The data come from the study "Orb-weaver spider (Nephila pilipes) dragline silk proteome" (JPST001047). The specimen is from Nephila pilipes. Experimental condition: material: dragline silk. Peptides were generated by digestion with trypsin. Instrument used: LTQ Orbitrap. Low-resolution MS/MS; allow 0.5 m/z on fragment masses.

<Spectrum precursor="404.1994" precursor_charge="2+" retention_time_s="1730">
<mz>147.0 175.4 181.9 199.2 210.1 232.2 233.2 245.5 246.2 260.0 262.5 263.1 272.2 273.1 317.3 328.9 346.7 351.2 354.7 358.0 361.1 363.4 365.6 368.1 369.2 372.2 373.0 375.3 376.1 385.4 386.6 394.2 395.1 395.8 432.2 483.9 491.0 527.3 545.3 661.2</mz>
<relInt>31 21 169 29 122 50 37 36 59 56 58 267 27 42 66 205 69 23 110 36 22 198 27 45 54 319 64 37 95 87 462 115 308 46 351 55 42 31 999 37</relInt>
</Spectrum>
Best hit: DM[Oxidation]IN[Deamidated]GLK
Match confidence: firm
Mods: oxidation on M2 and deamidation on N4; Precursor mass error: -0.2 ppm; From protein: Uncharacterized protein (NPIL_104201, A0A8X6R3K9); Position in protein: 59-65
Ions assigned: y(1) = 147.0, y(3) = 317.3, y(4) = 432.2, y(5) = 545.3, b(2) = 263.1, b(3) = 376.1, b(4) = 491.0, b(6) = 661.2, prec-H2O²⁺ = 395.1